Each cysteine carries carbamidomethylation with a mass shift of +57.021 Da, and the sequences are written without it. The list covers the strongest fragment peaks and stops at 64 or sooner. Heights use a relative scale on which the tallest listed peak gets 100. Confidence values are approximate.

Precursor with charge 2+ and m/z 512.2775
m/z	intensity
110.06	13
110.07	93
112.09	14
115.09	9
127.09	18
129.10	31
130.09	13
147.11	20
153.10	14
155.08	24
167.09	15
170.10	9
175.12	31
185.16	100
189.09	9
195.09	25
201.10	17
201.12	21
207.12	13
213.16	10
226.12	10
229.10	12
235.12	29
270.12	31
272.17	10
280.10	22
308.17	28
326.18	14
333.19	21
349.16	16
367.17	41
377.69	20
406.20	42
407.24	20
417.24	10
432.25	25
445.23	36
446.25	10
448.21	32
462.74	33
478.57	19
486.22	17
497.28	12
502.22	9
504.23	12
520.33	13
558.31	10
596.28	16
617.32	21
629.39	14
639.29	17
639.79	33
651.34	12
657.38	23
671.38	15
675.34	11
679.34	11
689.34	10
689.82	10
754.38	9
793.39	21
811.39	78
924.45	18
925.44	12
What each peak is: a2 (185.16), immonium H (110.07), y8 (811.39), y8(2+) (406.20), y4 (367.17), internal-GHLH (445.23), y9(2+) (462.74), y3 (270.12), internal-HP (235.12), internal-IGH (308.17), internal-GH (195.09), b6 (657.38), y6 (617.32), y7(2+) (377.69), b4 (407.24), y4-H2O (349.16), internal-GH-CO (167.09), a6 (629.39), b5 (520.33), internal-HP-CO (207.12), y5 (504.23), b8(2+) (446.25), b2 (213.16), y7 (754.38)
Match: VIGHLHPHGG
Chance of being right: 99%
Chemical formula: C46H70N16O11; Mass error: -0.5 ppm; Backbone bonds with an ion: 8 of 9; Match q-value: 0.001; Taxon: Mus musculus; Precursor neutral mass: 1022.540 Da; Termini: one end was not made by the enzyme; Order not shown by the fragments: none

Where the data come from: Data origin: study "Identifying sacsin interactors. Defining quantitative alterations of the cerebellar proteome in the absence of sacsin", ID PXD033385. Species listed for the study: Homo sapiens and Mus musculus. Experimental condition: strain: C57BL/6; material: cerebellum; genotype: wild type; extract: whole tissue lysate (8 M urea); method: Orbitrap Exploris 480. Digestion enzyme: trypsin. The method of fragmentation was HCD.